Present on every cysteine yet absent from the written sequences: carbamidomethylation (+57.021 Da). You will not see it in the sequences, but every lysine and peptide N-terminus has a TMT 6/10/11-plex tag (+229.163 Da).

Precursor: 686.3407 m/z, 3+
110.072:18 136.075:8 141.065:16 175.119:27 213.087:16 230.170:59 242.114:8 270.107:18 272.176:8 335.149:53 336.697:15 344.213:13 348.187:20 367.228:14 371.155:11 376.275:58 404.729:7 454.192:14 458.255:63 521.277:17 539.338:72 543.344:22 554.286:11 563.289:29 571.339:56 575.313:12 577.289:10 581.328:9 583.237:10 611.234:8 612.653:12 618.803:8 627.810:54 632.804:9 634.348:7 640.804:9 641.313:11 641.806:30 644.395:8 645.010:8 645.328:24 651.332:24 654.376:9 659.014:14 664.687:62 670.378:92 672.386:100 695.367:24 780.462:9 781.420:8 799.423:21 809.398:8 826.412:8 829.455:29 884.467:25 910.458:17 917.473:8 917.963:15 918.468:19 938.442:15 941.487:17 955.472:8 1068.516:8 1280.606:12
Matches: {"HVDNIM(ox)FENHTIADR": "strong"}
PTMs: oxidation on M6; Calculated monoisotopic mass: 2055.9999 Da; Precursor mass error: +0.2 ppm; Matched intensity: 14%; Species: Gallus gallus; Measured neutral mass: 2056.000 Da
Peaks accounted for:
| m/z | ion |
|---|---|
| 110.072 | H immonium |
| 175.119 | y1+ |
| 230.170 | tag ion |
| 348.187 | b4++ |
| 367.228 | b1+ |
| 404.729 | b5++ |
| 575.313 | y5+ |
| 581.328 | b3+ |
| 695.367 | b4+ |
| 826.412 | y7+ |

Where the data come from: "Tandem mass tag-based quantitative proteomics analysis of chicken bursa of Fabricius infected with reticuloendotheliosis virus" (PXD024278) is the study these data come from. The sample originates from Gallus gallus. The sample: strain: specific-pathogen-free chicken; material: bursa of Fabricius; fraction: 5. Digestion was done with trypsin. MS/MS on Q Exactive Plus, fragmentation by HCD.